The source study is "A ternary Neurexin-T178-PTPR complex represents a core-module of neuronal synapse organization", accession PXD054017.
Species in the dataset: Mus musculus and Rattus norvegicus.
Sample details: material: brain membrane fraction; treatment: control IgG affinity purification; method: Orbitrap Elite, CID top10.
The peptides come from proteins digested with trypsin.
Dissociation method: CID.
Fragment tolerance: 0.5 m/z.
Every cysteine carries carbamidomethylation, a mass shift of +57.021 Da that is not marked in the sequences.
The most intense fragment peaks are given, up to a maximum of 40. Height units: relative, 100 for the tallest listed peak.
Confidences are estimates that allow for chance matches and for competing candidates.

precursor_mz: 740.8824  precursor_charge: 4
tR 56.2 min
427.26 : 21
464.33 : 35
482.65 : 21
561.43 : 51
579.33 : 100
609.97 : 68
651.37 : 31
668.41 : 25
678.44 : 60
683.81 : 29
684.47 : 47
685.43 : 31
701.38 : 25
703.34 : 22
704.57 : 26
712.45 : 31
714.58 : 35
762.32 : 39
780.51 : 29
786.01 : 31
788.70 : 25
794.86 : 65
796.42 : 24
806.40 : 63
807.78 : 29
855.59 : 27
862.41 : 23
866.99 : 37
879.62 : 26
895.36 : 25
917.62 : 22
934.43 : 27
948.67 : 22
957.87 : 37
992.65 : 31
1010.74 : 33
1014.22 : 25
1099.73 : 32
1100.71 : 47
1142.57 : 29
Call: FLEQQNQVLQT[+27.9949]KWELLQQVDTSTR
Certainty: 20%
Not ruled out: FLEQQNQVLQTK[+27.9949]WELLQQVDTSTR (15%); another sequence or form (65%)
Positional isomers that this scan does not fully resolve.
Annotated peaks (best match): y4 at 464.33; y5 at 579.33; y6 at 678.44; y7 at 806.40; y14^2+ at 866.99; y8-NH3 at 917.62; y8 at 934.43; b15-H2O^2+ at 948.67; b15^2+ at 957.87; b16^2+ at 1014.22; b9 at 1100.71; b18^2+ or y10-H2O at 1142.57